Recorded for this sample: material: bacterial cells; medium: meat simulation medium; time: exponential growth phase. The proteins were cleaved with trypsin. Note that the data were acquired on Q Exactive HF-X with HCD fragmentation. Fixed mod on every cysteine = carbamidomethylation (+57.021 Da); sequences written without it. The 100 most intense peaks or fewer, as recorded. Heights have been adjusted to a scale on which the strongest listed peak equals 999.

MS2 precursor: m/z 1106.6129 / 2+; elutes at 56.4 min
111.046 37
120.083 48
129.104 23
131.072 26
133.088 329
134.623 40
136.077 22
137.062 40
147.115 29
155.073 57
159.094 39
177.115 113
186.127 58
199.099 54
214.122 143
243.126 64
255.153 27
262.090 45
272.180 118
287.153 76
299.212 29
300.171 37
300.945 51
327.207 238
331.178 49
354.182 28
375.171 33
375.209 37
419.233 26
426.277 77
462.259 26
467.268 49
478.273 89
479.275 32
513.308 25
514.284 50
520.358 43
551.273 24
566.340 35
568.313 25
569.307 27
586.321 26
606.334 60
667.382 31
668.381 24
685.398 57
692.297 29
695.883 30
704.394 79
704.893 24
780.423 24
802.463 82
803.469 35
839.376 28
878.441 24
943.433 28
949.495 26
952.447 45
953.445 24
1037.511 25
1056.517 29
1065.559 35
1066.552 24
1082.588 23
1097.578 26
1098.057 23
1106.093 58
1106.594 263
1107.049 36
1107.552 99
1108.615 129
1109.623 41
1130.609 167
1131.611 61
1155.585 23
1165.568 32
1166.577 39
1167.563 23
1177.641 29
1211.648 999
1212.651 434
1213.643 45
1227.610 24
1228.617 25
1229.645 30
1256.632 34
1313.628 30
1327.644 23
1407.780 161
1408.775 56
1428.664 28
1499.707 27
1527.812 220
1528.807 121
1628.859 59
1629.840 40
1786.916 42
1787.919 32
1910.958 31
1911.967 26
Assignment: NVLVSATPSNVPESLEIDISK - confident, 99%
Modified residues: none | Error: +21.6 ppm | Share of listed intensity explained: 25% | Bond coverage: 10 of 20 | Protein match: Large ribosomal subunit protein bL25 (ctc, A0A1D2L6R4) | Location: 125-145 | Organism: Brochothrix thermosphacta | Termini: one end was not made by the enzyme
Fragment annotation:
ion	m/z
y(1)-18	129.104
y(1)	147.115
a(2)	186.127
b(2)	214.122
a(3)	299.212
b(3)	327.207
b(4)	426.277
y(4)	462.259
b(5)	513.308
b(6)-18	566.340
y(11)-18^2+	606.334
b(7)-18	667.382
b(7)-18 isotope	668.381
b(7)	685.398
y(6)	704.394
b(11)	1082.588
y(10)	1130.609
y(10) isotope	1131.611
y(14)	1527.812
y(14) isotope	1528.807
y(15)	1628.859
y(17)	1786.916
y(17) isotope	1787.919